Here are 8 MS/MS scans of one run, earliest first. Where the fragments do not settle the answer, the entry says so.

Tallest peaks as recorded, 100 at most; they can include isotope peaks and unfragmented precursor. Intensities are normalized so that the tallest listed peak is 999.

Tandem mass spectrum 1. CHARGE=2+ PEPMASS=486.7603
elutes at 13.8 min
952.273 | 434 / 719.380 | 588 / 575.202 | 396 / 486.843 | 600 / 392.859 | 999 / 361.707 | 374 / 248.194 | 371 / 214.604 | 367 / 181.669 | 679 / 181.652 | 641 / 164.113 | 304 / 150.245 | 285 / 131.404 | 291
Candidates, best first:
#1 GPVHQHAAR	55%
Explained peaks:
719.380  y6

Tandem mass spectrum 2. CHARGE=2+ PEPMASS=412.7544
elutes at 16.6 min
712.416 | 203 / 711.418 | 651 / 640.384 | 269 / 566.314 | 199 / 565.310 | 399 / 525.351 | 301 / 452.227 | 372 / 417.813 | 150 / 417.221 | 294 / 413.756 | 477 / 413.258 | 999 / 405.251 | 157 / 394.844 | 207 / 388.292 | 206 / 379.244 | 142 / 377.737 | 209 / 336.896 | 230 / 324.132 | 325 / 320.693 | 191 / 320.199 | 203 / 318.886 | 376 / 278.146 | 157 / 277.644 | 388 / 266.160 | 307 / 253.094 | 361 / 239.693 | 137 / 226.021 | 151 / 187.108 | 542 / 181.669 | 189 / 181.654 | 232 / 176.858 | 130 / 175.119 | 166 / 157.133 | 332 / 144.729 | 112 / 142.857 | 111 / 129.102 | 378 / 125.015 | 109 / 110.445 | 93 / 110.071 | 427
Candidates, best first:
#1 IADHKLK	90%
Mods: none; Matched intensity: 40%; Bonds covered: 5 of 6; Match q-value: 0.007
Explained peaks:
110.071  immonium H
129.102  y1-H2O
157.133  a2
320.693  y5++
324.132  int ADH
379.244  int HKL
388.292  y3
452.227  int ADHK
525.351  y4
565.310  b5
566.314  b5 iso1
640.384  y5
711.418  y6
712.416  y6 iso1

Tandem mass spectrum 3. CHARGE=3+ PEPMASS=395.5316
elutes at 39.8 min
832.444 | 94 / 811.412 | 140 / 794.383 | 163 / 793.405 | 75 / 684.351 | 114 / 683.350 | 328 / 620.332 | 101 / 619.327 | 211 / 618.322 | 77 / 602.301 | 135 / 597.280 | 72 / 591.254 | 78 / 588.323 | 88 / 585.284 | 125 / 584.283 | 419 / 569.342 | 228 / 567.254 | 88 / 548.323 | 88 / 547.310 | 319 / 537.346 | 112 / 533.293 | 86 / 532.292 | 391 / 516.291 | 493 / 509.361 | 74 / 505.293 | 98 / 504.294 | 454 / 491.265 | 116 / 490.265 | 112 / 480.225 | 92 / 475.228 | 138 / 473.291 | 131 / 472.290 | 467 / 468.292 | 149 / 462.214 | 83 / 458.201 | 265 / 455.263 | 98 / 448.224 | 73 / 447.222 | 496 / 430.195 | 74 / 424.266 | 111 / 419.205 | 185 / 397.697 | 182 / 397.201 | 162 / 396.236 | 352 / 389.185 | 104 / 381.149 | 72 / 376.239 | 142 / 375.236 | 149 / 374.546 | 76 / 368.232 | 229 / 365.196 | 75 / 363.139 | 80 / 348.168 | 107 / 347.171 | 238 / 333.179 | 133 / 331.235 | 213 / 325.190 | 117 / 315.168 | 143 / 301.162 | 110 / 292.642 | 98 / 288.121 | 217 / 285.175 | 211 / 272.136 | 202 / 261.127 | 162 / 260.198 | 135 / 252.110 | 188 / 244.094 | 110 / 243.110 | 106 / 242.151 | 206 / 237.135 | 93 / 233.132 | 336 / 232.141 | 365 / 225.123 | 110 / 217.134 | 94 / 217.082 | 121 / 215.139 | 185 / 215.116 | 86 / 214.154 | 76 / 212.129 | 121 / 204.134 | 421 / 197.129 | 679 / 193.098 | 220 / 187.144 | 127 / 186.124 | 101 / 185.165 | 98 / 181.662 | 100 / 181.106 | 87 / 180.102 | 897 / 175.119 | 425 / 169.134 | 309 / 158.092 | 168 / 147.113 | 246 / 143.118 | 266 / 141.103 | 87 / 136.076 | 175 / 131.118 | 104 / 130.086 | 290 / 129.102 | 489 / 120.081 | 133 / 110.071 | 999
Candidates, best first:
#1 NTHPFLQDGR	90%
Mods: none; Matched intensity: 15%; Bonds covered: 5 of 9; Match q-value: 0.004
Explained peaks:
110.071  immonium H
120.081  immonium F
158.092  y1-NH3
175.119  y1
215.116  y2-NH3
232.141  y2
347.171  y3
458.201  y4-NH3
475.228  y4
597.280  b5

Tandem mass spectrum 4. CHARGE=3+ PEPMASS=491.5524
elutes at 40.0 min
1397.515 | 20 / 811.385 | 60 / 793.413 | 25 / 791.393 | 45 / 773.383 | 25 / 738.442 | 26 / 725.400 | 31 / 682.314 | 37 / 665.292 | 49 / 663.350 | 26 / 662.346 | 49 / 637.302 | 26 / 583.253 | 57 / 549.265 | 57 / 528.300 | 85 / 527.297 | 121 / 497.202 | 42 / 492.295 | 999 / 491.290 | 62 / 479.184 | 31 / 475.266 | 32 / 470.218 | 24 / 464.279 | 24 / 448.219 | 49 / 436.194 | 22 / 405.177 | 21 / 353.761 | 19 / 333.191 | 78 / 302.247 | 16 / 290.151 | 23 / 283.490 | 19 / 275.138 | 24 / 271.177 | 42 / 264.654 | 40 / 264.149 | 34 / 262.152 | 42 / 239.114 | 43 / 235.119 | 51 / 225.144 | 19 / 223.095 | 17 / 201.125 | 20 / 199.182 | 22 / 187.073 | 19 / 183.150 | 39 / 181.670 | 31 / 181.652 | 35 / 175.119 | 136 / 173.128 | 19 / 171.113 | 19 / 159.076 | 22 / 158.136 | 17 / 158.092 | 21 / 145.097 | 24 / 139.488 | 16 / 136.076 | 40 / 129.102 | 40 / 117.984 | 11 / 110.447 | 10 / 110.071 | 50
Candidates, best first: no confident match
Part of the spectrum fits: HTGGTEVELTDTGR/3 at m/z 491.57, with y1 175.119, b2 239.114, y3 333.191, y5 549.265, y6 662.346, b7 682.314, y7 791.393

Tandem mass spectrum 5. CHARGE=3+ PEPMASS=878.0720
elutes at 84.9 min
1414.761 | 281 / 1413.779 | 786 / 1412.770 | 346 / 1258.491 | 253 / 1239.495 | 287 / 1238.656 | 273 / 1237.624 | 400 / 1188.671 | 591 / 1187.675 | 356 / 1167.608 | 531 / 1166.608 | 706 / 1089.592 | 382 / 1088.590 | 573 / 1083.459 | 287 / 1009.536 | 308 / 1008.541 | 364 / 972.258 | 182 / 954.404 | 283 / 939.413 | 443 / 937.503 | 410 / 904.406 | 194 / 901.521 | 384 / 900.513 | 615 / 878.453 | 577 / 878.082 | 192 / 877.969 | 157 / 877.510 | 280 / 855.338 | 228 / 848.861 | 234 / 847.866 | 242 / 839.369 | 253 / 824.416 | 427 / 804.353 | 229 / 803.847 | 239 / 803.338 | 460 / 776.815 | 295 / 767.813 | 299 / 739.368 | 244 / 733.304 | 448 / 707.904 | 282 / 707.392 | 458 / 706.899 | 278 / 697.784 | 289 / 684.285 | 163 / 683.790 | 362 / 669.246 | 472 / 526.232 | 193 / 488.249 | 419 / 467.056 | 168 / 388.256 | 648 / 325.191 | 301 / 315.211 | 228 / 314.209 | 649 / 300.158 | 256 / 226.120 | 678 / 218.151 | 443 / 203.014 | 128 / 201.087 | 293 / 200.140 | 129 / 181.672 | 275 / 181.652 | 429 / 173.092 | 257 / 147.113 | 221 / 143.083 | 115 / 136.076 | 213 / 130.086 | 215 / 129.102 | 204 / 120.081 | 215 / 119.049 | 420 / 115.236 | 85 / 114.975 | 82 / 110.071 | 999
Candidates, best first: none found
Part of the spectrum fits: AESEHDWVESSHASAALSYADGLAK/3 at m/z 877.74, with y1 147.113, b2 201.087, y2 218.151, y4 388.256, b6 669.246, y8 824.416, y9 937.503, y10 1008.541, y12 1166.608

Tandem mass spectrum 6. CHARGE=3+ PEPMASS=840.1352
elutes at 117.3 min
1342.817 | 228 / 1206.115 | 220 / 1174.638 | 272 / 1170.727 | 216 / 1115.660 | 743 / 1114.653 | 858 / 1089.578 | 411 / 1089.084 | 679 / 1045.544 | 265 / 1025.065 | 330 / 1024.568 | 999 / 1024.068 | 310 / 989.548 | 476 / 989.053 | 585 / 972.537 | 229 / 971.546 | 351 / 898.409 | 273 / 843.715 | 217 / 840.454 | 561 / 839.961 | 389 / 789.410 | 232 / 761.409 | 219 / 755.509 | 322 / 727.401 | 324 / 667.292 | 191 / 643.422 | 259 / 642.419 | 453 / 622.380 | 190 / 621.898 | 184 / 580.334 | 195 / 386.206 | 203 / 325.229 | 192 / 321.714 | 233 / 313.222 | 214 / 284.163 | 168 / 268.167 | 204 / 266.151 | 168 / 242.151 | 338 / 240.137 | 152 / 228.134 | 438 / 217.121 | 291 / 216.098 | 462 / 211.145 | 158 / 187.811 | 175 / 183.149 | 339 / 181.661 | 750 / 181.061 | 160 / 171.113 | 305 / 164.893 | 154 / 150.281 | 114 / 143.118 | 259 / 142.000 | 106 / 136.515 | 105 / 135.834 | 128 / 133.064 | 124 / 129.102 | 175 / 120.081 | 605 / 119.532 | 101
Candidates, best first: no confident match

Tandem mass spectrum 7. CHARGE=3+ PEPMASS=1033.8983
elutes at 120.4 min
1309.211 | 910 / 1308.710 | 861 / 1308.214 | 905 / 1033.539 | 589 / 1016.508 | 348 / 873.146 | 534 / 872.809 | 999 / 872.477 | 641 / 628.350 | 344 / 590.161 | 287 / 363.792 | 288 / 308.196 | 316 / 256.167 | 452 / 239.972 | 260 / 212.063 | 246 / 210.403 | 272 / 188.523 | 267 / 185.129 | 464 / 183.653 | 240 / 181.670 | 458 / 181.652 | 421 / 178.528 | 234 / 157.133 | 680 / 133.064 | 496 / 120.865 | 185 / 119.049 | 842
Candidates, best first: not identified

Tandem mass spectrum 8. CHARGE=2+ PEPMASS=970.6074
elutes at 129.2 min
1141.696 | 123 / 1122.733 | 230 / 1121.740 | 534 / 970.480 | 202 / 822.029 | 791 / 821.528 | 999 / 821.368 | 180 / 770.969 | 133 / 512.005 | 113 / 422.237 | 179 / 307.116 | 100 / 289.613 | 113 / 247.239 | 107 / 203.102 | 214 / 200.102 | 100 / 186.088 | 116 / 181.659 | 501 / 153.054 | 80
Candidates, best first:
#1 ANLPPLNVPLAVILLGGLR	60%
Explained peaks:
186.088  b2
422.237  int NLPP
821.528  y16++
822.029  y16++ iso1
1121.740  y11

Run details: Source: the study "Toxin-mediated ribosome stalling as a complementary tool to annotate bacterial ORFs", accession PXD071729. Material from Mycobacterium tuberculosis H37Rv was analysed. Digestion: trypsin. These spectra were measured on Orbitrap Eclipse.